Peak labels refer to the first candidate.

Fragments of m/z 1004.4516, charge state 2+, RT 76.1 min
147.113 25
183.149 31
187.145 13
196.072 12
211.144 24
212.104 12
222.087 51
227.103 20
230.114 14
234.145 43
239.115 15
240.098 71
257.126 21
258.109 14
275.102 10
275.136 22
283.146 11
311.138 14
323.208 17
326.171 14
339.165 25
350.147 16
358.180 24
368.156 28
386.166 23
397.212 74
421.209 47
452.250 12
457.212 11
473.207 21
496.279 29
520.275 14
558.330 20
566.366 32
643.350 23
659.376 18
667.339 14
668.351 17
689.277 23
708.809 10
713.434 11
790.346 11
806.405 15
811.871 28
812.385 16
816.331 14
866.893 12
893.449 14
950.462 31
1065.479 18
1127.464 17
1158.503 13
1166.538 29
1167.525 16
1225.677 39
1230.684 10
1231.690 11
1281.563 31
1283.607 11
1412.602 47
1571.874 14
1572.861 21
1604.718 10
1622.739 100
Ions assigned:
  147.113 y1 +K
  234.145 y2 +S
  397.212 y3 +Y
  496.279 y4 +V
  643.350 y5 +F
  806.405 y6 +Y
  893.449 y7 +S
  950.462 y8 +G
  1065.479 y9 +D
  1166.538 y10 +T
  1281.563 y11 +D
  1412.602 y12 +M
  1622.739 y14 +PI
  811.871 y14 2+
  258.109 b2 +(ac)-NT
  386.166 b3 +Q
  1604.718 y14-H2O
  866.893 y15-H2O 2+
  240.098 b2-H2O
  368.156 b3-H2O
  230.114 a2
  183.149 internal PI-CO
  211.144 internal PI
  283.146 internal YF-CO
  311.138 internal YF
  457.212 internal PIMD
Peptide matches:
- (ac)-NTQPIMDTDGSYFVYSK	85%
Mods: acetylation on the N-terminus
Chemical formula: C89H130N20O31S
Theoretical neutral mass: 2006.8932 Da
Explained intensity: 52%
Residues the ladder does not order: N1-T2, P4-I5

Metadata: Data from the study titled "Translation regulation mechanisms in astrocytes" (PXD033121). Species: Mus musculus. The proteins had been digested by trypsin. MS2 spectra: HCD, acquired on Q Exactive HF.